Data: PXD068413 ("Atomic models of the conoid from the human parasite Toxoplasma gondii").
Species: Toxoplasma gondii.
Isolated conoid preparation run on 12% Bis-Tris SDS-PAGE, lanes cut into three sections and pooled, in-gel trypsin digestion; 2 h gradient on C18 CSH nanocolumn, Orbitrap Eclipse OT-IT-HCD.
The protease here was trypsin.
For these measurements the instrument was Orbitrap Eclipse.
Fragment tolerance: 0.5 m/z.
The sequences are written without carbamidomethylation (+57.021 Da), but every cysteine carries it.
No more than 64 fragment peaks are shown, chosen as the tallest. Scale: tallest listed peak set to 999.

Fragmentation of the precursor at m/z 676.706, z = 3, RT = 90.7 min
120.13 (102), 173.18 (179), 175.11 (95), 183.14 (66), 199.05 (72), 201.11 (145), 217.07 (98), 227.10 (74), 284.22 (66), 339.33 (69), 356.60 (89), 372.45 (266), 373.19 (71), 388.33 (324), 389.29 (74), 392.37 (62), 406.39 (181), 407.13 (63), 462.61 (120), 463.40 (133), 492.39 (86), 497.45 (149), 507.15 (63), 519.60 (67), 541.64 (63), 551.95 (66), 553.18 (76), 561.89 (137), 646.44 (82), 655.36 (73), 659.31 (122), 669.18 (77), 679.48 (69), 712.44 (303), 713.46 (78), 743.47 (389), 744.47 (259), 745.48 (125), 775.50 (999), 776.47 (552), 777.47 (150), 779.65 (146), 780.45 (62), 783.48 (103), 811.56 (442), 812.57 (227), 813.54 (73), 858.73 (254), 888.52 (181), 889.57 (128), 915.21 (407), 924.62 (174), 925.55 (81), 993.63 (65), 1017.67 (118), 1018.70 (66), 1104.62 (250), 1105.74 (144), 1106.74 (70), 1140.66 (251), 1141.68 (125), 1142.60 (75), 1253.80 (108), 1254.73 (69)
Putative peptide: AARPSTAGVLSELPWAFVR, probability 99%
Mods: none; Molecular formula: C93H146N26O25; Theoretical neutral mass: 2027.0952 Da; Explained intensity: 57%; Protein: Uncharacterized protein (TGME49_219710, S8FZD4); Organism: Toxoplasma gondii; Observed mass: 2027.096 Da; Order taken from the database: A1-A7, P14-W15, A16-V18
Explained peaks: Imm-F (120.13) | y1 (175.11) | y6²⁺ (388.33) | b9²⁺ (406.39) | y4 (492.39) | b11-H2O²⁺ (497.45) | b12-H2O²⁺ (561.89) | b7 (655.36) | y11²⁺ (659.31) | b8 (712.44) | b8 M+1 (713.46) | y6 (775.50) | y6 M+1 (776.47) | b9 (811.56) | b9 M+1 (812.57) | y7 (888.52) | y7 M+1 (889.57) | b10 (924.62) | b10 M+1 (925.55) | b11-H2O (993.63) | y8 (1017.67) | y8 M+1 (1018.70) | y9 (1104.62) | y9 M+1 (1105.74) | b12 (1140.66) | b12 M+1 (1141.68) | b13 (1253.80) | b13 M+1 (1254.73)